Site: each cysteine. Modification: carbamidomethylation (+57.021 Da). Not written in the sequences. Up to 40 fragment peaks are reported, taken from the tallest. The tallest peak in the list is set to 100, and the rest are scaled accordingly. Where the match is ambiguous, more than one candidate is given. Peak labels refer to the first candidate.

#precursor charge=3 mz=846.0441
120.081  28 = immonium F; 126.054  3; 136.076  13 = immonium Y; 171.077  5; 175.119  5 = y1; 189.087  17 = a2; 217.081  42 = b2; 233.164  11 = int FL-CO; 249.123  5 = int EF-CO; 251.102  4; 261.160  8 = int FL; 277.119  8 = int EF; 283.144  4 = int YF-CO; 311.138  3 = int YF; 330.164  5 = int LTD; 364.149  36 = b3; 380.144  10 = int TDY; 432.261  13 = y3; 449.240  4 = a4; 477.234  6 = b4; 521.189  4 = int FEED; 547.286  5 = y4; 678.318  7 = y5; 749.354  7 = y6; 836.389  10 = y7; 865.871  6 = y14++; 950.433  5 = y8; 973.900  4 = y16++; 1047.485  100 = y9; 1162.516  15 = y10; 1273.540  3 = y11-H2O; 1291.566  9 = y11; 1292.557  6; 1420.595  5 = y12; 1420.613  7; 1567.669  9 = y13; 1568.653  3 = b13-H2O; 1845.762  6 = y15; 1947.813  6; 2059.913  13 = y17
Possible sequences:
- SEFLLTDYFEEDPNSAMDKER, confident, 99%
PTMs: none | Elemental formula: C110H162N26O41S | Calculated mass: 2535.1111 Da | Precursor mass error: -0.3 ppm | Matched intensity: 93% | Cleavages seen: 18 of 20 | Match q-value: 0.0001 | Order taken from the database: S1-E2, K19-E20

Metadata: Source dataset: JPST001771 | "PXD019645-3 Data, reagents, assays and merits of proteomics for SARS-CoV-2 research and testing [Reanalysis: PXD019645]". Experimental condition: material: cells. Digest: trypsin. The mass spectrometer used for acquisition was Orbitrap Fusion Lumos.